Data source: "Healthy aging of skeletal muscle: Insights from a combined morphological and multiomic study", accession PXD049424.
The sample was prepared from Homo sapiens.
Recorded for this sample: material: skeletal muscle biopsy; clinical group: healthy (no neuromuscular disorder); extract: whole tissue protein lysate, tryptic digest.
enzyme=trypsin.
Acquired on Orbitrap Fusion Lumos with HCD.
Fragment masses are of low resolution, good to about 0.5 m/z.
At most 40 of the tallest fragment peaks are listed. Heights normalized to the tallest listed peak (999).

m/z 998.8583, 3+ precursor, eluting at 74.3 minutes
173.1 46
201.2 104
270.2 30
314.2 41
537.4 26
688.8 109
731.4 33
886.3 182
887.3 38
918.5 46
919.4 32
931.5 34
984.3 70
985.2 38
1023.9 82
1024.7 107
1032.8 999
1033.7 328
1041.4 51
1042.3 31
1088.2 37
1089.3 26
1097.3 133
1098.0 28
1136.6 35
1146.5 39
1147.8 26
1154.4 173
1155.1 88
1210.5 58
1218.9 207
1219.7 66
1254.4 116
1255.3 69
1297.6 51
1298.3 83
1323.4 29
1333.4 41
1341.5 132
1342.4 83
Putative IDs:
1. SLLSSAENEPPVPLVSNWRPPQPINN(-17.03)R (prob. 0.15)
2. SLLSSAENEPPVPLVSNWRPPQPIN(-17.03)NR (prob. 0.15)
3. SLLSSAENEPPVPLVSNWRPPQ(-17.03)PINNR (prob. 0.10)
The fragments leave the site open.
Matched peaks, assuming the first: 173.1: a2+, 201.2: b2+, 314.2: b3+, 688.8: y18+++, 731.4: y12++, 886.3: y15++, 918.5: y8+, 919.4: y8+ iso1, 931.5: b9+, 984.3: y17++, 1023.9: y18-H2O++ or y18-NH3++, 1032.8: y18++, 1097.3: y19++, 1154.4: y20++, 1218.9: y21++, 1254.4: y22++, 1297.6: y23++, 1341.5: y24++